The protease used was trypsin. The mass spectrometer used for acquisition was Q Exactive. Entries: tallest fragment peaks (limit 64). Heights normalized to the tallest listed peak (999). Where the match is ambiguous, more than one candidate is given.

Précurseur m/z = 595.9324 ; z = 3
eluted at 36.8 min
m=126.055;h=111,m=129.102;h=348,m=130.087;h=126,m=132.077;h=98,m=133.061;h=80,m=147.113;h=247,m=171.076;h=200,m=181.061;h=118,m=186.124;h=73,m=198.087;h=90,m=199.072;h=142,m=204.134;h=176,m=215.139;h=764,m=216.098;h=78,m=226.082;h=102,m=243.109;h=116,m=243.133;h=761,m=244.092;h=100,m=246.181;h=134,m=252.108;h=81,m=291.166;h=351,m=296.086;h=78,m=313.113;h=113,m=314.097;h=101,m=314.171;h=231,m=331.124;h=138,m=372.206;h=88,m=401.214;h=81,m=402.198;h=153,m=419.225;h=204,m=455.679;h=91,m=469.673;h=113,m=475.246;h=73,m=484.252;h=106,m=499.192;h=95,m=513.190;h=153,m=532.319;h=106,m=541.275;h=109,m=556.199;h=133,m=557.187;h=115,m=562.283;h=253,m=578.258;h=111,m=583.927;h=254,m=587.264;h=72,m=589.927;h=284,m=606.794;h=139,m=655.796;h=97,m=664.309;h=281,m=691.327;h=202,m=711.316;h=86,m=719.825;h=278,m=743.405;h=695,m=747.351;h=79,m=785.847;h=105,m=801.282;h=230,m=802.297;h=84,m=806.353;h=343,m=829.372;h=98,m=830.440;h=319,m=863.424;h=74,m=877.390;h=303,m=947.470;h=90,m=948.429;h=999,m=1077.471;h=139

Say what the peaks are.
y1 147.113
y2 204.134
y3 291.166
y4 419.225
y7 743.405
y7^2 372.206
y8 830.440
y9^2 484.252
y10^2 541.275
y11^2 606.794
y12^2 664.309
y14^2 785.847
y15^2 829.372
b2 216.098
b3 331.124
y1-18 129.102
y1-17 130.087
y2-18 186.124
y4-18 401.214
y4-17 402.198
y9-18^2 475.246
y12-17^2 655.796
y13-17^2 719.825
b2-18 198.087
b2-17 199.072
b3-18 313.113
b3-17 314.097
b5-18 556.199
b5-17 557.187
b7-18 801.282
b8-18^2 469.673
b9-18^2 513.190
parent-18^3 589.927
internal DQ 244.092
internal NH 252.108

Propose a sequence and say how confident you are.
QSDQDMNHSPNIQSGK (confidence 0.99)

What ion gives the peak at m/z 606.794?
m/z 606.794 is due to y11^2, that is, the last 11 residues (MNHSPNIQSGK), charge 2+.

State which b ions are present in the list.
b2 and b3.

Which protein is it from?
Centrosome-associated protein 350 (CEP350, Q5VT06, Homo sapiens), residues 2333 to 2348.

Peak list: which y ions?
y1, y2, y3, y4, y7, y8, y9, y10, y11, y12, y14 and y15.